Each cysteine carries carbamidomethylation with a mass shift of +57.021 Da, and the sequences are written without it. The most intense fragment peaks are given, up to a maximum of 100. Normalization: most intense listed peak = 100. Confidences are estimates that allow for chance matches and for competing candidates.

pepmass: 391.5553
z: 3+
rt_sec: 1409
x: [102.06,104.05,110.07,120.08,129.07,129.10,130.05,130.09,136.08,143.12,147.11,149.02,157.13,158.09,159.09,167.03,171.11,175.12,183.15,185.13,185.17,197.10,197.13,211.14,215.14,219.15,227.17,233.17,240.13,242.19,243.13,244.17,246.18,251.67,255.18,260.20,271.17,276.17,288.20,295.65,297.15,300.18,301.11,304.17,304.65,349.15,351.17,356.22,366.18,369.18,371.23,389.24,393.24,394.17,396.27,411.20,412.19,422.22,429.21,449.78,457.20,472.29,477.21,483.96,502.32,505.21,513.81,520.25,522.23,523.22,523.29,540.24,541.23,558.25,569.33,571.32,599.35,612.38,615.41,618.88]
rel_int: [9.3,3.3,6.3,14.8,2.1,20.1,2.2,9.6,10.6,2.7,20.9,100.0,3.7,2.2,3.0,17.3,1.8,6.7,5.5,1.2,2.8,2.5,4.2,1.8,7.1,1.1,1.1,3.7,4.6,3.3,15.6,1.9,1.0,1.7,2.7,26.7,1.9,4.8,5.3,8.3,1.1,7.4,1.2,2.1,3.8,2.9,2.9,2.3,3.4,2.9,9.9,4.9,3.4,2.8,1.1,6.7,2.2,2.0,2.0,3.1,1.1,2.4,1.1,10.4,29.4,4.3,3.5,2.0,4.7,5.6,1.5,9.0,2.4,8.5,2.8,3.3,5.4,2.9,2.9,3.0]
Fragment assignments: 102.06 [a1+]; 129.10 [y1-H2O+]; 130.09 [y1-NH3+]; 147.11 [y1+]; 240.13 [b2-H2O+]; 242.19 [y2-H2O+]; 251.67 [y4++]; 260.20 [y2+]; 297.15 [b3-H2O+]; 301.11 [int. GNE]; 356.22 [int. EIL]; 371.23 [y3-H2O+]; 389.24 [y3+]; 411.20 [b4-H2O+]; 412.19 [b4-NH3+]; 429.21 [b4+]; 502.32 [y4+]; 540.24 [b5-H2O+]; 558.25 [b5+]; 615.41 [y5+]
Potential peptides:
1) EKGNEILELK (very high)
Chemical formula: C51H89N13O18
Intensity explained: 34%
Backbone bonds with an ion: 6 of 9
Source protein: Nucleoprotein TPR (TPR, P12270)
Taxon: Homo sapiens

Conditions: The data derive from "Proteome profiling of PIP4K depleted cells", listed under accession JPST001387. Organism of origin: Homo sapiens. The digest was prepared with trypsin. Spectrometer: Q Exactive.